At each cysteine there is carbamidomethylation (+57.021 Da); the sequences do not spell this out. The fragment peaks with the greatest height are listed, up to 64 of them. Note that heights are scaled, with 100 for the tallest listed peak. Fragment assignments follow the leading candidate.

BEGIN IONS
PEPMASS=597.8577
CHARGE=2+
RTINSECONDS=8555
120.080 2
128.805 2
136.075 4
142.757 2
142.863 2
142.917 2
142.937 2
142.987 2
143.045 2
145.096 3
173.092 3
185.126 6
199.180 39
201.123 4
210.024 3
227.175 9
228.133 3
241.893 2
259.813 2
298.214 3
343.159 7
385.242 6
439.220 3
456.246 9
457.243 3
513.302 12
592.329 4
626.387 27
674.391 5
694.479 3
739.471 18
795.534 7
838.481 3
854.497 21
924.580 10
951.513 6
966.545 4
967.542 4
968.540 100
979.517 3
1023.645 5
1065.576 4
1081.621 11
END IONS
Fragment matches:
mz,ion
185.126,y(1) +R[Label:13C(6)15N(4)]
298.214,y(2) +L
385.242,y(3) +S
513.302,y(4) +Q
626.387,y(5) +L
739.471,y(6) +L
854.497,y(7) +D
968.540,y(8) +N
1081.621,y(9) +I
227.175,b(2) +II
456.246,b(4) +ND
951.513,y(8)-NH3
439.220,b(4)-NH3
199.180,a(2)
201.123,internal SL
228.133,internal IN
343.159,internal IND
Suggested sequence: IINDLLQSLR[Label:13C(6)15N(4)]
Probability correct: 99%
Mods: a heavy SILAC label on R10
Theoretical neutral mass: 1193.7007 Da
Precursor error: +0.1 ppm
Bond coverage: 9 of 9
From protein: Far upstream element-binding protein 2 (KHSRP, Q92945)
Position in protein: 385-394
Taxon: Homo sapiens
Neutral mass: 1193.701 Da

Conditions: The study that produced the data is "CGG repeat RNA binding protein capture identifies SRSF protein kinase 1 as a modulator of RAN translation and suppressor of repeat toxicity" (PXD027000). The sample was obtained from Homo sapiens. Conditions of this sample: strain: HEK293T; material: cells; extract: FLAG pull-down of PP7-tagged RNA. The proteins were cleaved with trypsin. Mass spectrometer Orbitrap Fusion, fragmentation HCD.